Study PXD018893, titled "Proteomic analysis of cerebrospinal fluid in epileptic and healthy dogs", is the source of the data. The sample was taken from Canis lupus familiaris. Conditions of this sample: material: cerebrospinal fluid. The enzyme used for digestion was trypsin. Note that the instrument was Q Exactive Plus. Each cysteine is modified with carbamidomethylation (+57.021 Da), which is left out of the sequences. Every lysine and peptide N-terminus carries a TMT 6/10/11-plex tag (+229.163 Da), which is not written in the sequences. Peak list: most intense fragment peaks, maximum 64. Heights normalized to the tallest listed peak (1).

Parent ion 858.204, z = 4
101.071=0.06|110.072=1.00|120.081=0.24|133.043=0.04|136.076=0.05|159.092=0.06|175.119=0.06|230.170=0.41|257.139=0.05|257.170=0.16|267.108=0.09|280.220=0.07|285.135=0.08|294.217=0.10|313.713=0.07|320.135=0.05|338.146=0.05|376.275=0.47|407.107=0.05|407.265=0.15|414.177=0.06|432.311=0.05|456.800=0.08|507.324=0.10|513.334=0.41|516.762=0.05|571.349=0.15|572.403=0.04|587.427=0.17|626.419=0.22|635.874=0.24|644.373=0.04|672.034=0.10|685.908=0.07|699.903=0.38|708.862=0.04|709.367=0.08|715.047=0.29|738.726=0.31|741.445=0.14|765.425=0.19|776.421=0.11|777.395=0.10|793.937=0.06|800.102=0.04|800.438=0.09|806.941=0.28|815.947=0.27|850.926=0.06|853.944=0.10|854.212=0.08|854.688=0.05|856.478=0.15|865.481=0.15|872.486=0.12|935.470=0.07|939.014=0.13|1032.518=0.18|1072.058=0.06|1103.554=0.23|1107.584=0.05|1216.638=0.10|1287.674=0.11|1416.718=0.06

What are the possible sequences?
{"KPEVTQEQMTVFHEALACMDLHK": "near certain"}

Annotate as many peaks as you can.
101.071 -> immonium Q, 110.072 -> immonium H, 120.081 -> immonium F, 133.043 -> immonium C(cam), 230.170 -> intact tag, 257.139 -> int(FH-CO), 257.170 -> y2(2+), 267.108 -> int(HE), 285.135 -> int(FH), 294.217 -> b1(2+), 313.713 -> y3(2+), 320.135 -> int(HEA-H2O), 338.146 -> int(HEA), 376.275 -> y1, 407.107 -> int(CMD), 407.265 -> b3(2+), 414.177 -> int(FHE), 456.800 -> b4(2+), 507.324 -> b5(2+), 513.334 -> y2, 516.762 -> y6(2+), 571.349 -> b6(2+), 587.427 -> b1, 626.419 -> y3, 635.874 -> b7(2+), 672.034 -> b13(3+), 699.903 -> b8(2+), 708.862 -> y10(2+), 715.047 -> b14(3+), 738.726 -> b15(3+), 741.445 -> y4, 765.425 -> b9(2+), 776.421 -> b16(3+), 777.395 -> y11(2+), 800.102 -> b17(3+), 800.438 -> b17(3+) M+1, 806.941 -> b10-H2O(2+), 815.947 -> b10(2+), 850.926 -> y12(2+), 853.944 -> precursor-NH3(4+), 856.478 -> b11-H2O(2+), 865.481 -> b11(2+), 872.486 -> y5, 935.470 -> b20(3+), 939.014 -> b12(2+), 1032.518 -> y6, 1072.058 -> b14(2+), 1103.554 -> y7, 1107.584 -> b15(2+), 1216.638 -> y8, 1287.674 -> y9, 1416.718 -> y10

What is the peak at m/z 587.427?
The identity of the m/z 587.427 peak is b1: the first residue (K), charge 1+.

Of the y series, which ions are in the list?
y1, y2, y3, y4, y5, y6, y7, y8, y9, y10, y11 and y12.

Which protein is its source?
Lipocalin/cytosolic fatty-acid binding domain-containing protein (A0A8C0NNL4), residues 262 to 284 (shared; other genes: 1).